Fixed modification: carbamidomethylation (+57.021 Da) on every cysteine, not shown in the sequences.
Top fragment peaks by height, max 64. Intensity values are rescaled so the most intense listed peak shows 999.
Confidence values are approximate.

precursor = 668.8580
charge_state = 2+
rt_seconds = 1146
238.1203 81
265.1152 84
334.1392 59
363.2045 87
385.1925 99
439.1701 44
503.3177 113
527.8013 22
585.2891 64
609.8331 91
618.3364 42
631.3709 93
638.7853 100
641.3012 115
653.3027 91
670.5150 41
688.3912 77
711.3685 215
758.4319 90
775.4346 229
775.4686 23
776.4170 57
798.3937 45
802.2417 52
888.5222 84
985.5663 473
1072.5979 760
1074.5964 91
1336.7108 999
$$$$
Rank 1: TYSPISGQEVKK (0.99)
Precursor error: -1.5 ppm
Backbone bonds with an ion: 8 of 11
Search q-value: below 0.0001
Protein: UvrABC system protein A (SAMN05444388_105175, A0A1M7BNG6)
Order not fixed by the main ion series: E9-K12
Fragment annotation: 1336.7108 = p | 1072.5979 = y10 | 985.5663 = y9 | 775.4346 = y7 | 503.3177 = y4 | 631.3709 = y5 | 609.8331 = y11-17^2 | 265.1152 = b2 | 888.5222 = y8 | 688.3912 = y6 | 334.1392 = b3-18 | 618.3364 = y11^2 | 527.8013 = y10-18^2

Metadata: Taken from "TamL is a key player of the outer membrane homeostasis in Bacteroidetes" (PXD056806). The sample originates from Flavobacterium johnsoniae. Sample details: medium: CYE medium. Proteolysis: trypsin. Run on timsTOF Pro.